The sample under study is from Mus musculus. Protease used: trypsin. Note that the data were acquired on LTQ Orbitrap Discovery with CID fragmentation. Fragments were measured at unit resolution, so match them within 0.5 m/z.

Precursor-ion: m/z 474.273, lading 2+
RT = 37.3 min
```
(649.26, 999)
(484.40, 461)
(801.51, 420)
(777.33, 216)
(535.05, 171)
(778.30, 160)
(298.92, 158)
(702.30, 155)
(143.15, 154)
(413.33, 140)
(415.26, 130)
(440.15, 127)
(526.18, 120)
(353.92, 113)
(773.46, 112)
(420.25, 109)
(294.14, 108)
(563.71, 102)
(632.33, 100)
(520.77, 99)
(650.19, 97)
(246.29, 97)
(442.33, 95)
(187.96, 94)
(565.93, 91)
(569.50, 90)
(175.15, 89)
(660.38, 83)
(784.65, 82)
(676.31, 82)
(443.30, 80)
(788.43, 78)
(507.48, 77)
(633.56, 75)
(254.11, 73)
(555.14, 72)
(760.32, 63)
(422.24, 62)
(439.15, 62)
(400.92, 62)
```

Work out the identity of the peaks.
| m/z | ion |
|---|---|
| 143.15 | a1 |
| 294.14 | y2 |
| 298.92 | b2 |
| 413.33 | b3 |
| 422.24 | y3 |
| 526.18 | b4 |
| 535.05 | y4 |
| 632.33 | y5-NH3 |
| 649.26 | y5 |
| 650.19 | y5 13C |
| 760.32 | y6-NH3 |
| 777.33 | y6 |
| 801.51 | b6 |

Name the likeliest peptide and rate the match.
(+57.02)-LQNIQFK
Reliability: 90%
Other possibilities: none close

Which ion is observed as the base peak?
m/z 649.26 is y5: the last 5 residues (NIQFK), charge 1+.